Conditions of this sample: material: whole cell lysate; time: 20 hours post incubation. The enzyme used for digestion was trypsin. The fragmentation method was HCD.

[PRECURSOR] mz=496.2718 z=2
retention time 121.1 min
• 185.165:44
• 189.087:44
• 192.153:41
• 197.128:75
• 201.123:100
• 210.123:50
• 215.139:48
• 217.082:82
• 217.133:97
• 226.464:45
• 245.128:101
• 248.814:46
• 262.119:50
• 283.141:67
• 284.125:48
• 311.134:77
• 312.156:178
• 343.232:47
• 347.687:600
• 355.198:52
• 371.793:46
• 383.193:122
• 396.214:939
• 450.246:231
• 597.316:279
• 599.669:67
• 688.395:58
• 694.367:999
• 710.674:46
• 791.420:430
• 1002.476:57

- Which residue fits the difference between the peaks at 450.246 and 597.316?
  They sit 147.070 apart, and that matches phenylalanine (F) (residue mass 147.068).

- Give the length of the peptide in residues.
  Residue count: 9.

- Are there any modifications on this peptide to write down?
  No modifications to list.

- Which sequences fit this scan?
  SLPPFFAGR
Confidence: confident, 99%
Competing matches: -

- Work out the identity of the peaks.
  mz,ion
201.12,b2
217.13,internal-PF-CO
245.13,internal-PF
347.69,y6^2
396.21,y7^2
450.25,y4
597.32,y5
694.37,y6
791.42,y7

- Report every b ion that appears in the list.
  b2.

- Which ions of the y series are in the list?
  y4, y5, y6 and y7.

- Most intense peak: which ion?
  m/z 694.367 = y6; the last 6 residues (PFFAGR), charge 1+.